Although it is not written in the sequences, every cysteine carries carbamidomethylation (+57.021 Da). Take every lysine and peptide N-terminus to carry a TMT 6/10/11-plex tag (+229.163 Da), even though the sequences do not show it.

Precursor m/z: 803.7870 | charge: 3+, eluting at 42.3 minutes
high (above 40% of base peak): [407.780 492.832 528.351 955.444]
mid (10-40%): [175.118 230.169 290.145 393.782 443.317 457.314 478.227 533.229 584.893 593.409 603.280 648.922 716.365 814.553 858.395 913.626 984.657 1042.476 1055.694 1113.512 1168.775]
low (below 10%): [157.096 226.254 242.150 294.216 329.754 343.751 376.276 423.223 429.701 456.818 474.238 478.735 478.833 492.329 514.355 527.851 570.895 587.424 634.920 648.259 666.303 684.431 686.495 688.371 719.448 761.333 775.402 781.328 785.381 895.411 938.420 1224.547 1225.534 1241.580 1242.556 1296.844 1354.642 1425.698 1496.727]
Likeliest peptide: KVQVAALQASPPLDQDDR (confidence 0.99)
Elemental formula: C99[13C]8H179N27[15N]2O33; Precursor mass error: -1.6 ppm; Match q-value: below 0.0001; Protein match: Tight junction protein 2 (TJP2, Q9UDY2); Location: 121-138; Residues whose order the peaks leave open: Q15-D16
Peaks accounted for:
175.118 → y1
290.145 → y2
533.229 → y4
648.259 → y5
761.333 → y6
858.395 → y7
429.701 → y7^2
955.444 → y8
478.227 → y8^2
1042.476 → y9
1113.512 → y10
1241.580 → y11
1425.698 → y13
1496.727 → y14
587.424 → b1
294.216 → b1^2
686.495 → b2
343.751 → b2^2
814.553 → b3
407.780 → b3^2
913.626 → b4
457.314 → b4^2
984.657 → b5
492.832 → b5^2
1055.694 → b6
528.351 → b6^2
1168.775 → b7
584.893 → b7^2
1296.844 → b8
648.922 → b8^2
938.420 → y8-17
1224.547 → y11-17
719.448 → b10-17^2
242.150 → int(LQ)
423.223 → int(PPLD)
666.303 → int(PPLDQD)
230.169 → whole tag

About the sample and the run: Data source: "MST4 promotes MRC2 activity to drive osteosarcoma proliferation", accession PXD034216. Taxonomy: Homo sapiens. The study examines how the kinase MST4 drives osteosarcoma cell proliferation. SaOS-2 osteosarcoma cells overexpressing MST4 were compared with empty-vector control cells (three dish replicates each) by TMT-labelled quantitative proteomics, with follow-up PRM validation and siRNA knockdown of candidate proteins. Conditions of this sample: strain: SaOS-2; material: osteosarcoma cells; tmt mix: MST4 overexpression and empty vector control, three replicates each. Digestion protease: trypsin. Spectra were recorded on Orbitrap Fusion using HCD fragmentation.